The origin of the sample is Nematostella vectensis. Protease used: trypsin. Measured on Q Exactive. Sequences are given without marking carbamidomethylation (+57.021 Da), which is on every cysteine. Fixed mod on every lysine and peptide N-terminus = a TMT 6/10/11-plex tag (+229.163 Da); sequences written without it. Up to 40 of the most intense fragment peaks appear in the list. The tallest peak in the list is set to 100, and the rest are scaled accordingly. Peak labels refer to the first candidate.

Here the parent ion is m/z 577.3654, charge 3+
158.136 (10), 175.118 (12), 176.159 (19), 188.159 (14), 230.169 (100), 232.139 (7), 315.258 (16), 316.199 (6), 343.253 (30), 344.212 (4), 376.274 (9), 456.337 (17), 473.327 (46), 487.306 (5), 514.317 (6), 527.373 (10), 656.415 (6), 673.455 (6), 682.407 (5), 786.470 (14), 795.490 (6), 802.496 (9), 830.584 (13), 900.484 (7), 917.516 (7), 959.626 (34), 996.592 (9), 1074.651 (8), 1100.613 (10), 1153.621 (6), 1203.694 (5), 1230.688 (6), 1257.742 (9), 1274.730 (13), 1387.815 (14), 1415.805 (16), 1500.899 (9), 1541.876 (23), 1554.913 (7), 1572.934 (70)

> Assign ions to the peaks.
cleaved tag (230.169); a1 (315.258); b1 (343.253); y1 (376.274); b2 (456.337); y2 (473.327); b3 (527.373); b4 (656.415); y3 (830.584); b6 (900.484); y4 (959.626); y5 (1074.651); y6 (1203.694); b7 (1257.742); y7 (1274.730); y8 (1387.815)

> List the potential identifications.
LLAEDEKPK (confidence 90%)

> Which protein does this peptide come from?
Uncharacterized protein (NEMVEDRAFT_v1g221291, A7T2A8), residues 681 to 689.

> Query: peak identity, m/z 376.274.
The ion y1 gives the peak at m/z 376.274; it corresponds to the last residue (K), charge 1+.

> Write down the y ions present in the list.
y1, y2, y3, y4, y5, y6, y7 and y8.